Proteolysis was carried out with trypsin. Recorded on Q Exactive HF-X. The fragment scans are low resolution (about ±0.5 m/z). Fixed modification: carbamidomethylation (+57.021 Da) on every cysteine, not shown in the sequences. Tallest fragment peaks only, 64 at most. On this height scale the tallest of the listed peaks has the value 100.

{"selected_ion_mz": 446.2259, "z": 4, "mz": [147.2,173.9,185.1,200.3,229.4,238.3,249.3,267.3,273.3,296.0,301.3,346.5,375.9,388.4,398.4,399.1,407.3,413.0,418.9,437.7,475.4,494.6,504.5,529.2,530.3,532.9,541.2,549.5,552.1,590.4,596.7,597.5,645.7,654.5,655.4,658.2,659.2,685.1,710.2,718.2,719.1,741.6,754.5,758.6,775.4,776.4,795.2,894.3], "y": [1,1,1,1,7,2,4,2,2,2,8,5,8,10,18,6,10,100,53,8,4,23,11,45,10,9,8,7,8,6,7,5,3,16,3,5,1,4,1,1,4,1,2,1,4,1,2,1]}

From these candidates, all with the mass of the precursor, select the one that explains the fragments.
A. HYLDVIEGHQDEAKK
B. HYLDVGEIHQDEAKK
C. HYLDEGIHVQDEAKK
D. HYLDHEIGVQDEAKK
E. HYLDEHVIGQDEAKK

Result: E, HYLDEHVIGQDEAKK.

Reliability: high, 99%
Annotation:
* 346.5 = y3
* 475.4 = y4
* 590.4 = y5
* 775.4 = y7
* 388.4 = y7^2
* 494.6 = y9^2
* 418.9 = y11^3
* 685.1 = y12^2
* 301.3 = b2
* 529.2 = b4
* 658.2 = b5
* 795.2 = b6
* 504.5 = b8^2
* 532.9 = b9^2
* 654.5 = b11^2
* 719.1 = b12^2
* 754.5 = b13^2
* 398.4 = b6^2 or b10^3
* 530.3 = b4+i
* 659.2 = b5+i
* 776.4 = y7+i